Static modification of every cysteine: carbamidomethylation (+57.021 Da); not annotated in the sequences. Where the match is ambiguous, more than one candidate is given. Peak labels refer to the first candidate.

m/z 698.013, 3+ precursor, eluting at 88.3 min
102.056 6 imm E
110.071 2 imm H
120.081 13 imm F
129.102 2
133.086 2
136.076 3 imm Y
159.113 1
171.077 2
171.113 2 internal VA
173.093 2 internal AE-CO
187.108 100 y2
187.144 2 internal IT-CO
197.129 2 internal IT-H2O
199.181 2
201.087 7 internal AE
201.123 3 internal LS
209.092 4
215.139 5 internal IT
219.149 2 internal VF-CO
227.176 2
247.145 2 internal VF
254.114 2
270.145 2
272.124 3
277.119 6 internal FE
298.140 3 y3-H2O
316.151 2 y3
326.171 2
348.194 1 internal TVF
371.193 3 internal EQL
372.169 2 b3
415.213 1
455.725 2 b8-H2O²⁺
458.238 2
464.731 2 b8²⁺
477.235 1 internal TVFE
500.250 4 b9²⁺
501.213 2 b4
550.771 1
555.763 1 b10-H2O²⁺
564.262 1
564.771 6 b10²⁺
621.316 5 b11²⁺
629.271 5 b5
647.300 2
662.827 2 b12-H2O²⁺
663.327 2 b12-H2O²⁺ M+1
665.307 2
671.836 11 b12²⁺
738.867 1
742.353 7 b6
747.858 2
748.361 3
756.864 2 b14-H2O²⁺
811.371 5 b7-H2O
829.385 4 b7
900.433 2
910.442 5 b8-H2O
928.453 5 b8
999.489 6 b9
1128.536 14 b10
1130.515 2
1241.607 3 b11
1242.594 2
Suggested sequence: AYHEQLSVAEITSTVFEPA
Estimated confidence: 99%
Mods: none
Elemental formula: C94H142N22O32
Matched intensity: 85%
Bond coverage: 12 of 18
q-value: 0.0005
Protein match: Tubulin alpha chain (AXG93_2953s1050, A0A176WM50)
Protein's organism: Marchantia polymorpha
Neutral mass: 2091.017 Da
Stretches of unproven order: A1-H3, S13-F16, P18-A19

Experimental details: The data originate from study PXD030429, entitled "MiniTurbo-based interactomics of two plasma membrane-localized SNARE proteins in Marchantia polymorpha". The sample analysed here came from Marchantia polymorpha. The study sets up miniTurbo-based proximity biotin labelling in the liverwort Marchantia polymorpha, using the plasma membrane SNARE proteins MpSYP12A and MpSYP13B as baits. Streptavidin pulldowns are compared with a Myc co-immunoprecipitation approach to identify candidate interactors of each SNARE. The proteins underwent trypsin digestion. The fragmentation method was HCD, and the measurements were made on Q Exactive.